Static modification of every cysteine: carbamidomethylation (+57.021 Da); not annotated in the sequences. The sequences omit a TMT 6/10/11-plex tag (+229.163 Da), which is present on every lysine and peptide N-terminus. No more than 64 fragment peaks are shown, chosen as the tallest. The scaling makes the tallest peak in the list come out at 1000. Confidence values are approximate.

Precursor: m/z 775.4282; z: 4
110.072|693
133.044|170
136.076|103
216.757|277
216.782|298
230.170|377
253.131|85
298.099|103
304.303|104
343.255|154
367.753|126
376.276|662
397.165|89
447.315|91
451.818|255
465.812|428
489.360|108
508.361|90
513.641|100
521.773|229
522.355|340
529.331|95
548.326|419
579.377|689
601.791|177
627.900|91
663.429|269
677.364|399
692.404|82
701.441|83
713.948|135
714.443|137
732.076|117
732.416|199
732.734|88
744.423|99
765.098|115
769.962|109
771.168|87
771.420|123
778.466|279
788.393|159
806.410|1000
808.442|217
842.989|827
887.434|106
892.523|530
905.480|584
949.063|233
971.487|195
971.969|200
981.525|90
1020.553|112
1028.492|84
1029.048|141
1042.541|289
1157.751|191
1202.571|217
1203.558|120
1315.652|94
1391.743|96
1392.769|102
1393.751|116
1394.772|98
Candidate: KFPVLNPATEEVICHVEEGDK, probability 50%; alternatively KFPVINPATEEVICHVEEGDK, probability 50%
Fragment matches under the best match:
  110.072 immonium H
  133.044 immonium C(cam)
  230.170 tag ion
  298.099 internal-CH
  367.753 b2^2+
  376.276 y1
  397.165 internal-CHV
  465.812 b4^2+
  521.773 y7^2+
  522.355 b5^2+
  548.326 y3
  579.377 b6^2+
  601.791 y8^2+
  627.900 b7^2+
  663.429 b8^2+
  677.364 y4
  713.948 b9^2+
  714.443 b9^2+ isotope
  732.076 b15^3+
  732.416 b15^3+ isotope
  765.098 b16^3+
  769.962 b10-NH3^2+
  771.168 p-NH3^4+
  771.420 p-NH3^4+ isotope
  778.466 b10^2+
  788.393 y5-H2O
  806.410 y5
  842.989 b11^2+
  887.434 y13^2+
  892.523 b12^2+
  905.480 y6
  949.063 b13^2+
  971.487 y15^2+
  1028.492 y16^2+
  1042.541 y7
  1157.751 b6
  1202.571 y8
  1315.652 y9

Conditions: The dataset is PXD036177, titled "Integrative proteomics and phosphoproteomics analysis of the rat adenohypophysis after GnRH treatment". Taxon: Rattus norvegicus. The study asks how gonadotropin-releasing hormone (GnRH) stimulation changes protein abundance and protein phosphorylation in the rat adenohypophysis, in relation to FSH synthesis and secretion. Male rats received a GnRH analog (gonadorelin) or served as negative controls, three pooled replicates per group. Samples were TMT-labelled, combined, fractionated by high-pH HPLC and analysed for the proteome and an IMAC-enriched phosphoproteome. Experimental condition: material: adenohypophysis; multiplexed conditions: negative control and GnRH (gonadorelin) treated. Proteolytic enzyme: trypsin. The spectra come from Q Exactive HF, and fragmentation was by HCD.